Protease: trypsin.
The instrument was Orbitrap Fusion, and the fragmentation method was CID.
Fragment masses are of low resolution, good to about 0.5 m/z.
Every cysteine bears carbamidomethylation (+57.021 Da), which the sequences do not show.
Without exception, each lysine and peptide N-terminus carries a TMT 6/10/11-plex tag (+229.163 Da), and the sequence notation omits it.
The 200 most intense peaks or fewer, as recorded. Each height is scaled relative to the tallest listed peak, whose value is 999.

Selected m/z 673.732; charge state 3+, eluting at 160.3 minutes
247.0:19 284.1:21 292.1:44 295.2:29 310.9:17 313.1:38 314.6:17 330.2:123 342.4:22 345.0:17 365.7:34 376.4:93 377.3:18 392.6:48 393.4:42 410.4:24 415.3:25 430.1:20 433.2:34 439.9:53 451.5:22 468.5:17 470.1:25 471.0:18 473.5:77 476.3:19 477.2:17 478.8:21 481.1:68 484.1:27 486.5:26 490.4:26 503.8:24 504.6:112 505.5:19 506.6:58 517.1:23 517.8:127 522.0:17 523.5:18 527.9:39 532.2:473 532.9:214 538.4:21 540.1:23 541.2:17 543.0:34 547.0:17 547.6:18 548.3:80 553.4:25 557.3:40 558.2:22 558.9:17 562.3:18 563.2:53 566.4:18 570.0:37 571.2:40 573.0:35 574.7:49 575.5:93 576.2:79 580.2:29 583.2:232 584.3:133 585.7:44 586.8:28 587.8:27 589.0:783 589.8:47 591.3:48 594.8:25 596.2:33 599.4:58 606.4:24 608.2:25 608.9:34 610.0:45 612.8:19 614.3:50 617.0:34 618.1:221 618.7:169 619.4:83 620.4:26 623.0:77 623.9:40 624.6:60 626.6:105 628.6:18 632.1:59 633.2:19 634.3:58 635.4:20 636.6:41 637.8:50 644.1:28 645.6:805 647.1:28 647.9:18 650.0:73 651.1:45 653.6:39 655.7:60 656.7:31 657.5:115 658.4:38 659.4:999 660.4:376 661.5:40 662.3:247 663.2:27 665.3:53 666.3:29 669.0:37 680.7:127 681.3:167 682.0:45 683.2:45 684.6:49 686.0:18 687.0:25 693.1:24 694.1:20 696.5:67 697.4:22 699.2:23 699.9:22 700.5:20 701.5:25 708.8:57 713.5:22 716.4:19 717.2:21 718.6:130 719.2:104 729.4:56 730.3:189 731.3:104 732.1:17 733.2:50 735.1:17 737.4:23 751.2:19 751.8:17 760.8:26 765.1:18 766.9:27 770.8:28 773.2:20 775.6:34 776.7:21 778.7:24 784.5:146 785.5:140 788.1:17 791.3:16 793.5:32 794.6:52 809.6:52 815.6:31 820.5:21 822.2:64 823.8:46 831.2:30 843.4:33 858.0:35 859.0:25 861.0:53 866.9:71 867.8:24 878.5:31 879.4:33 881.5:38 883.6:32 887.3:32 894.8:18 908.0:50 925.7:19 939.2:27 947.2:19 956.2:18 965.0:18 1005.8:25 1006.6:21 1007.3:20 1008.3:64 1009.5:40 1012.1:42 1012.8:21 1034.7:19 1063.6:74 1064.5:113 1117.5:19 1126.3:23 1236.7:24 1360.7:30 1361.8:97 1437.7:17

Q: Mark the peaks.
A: 376.4 y1 +K; 659.4 y3 +PW; 330.2 y3^2+; 730.3 y4 +A; 843.4 y5 +L; 618.1 b3 +YPQ; 878.5 b5 +LF; 1063.6 b7 +QG; 532.2 b7^2+; 589.0 b8^2+ +L; 645.6 b9^2+ +L; 1360.7 b10 +A; 681.3 b10^2+; 377.3 y1 13C; 660.4 y3 13C

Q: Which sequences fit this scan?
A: YPQLFQGLLAPWK
Chance of being right: 0.99

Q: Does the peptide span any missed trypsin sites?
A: None.

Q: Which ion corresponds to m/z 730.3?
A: Peak m/z 730.3 -> y4: the last 4 residues (APWK), charge 1+.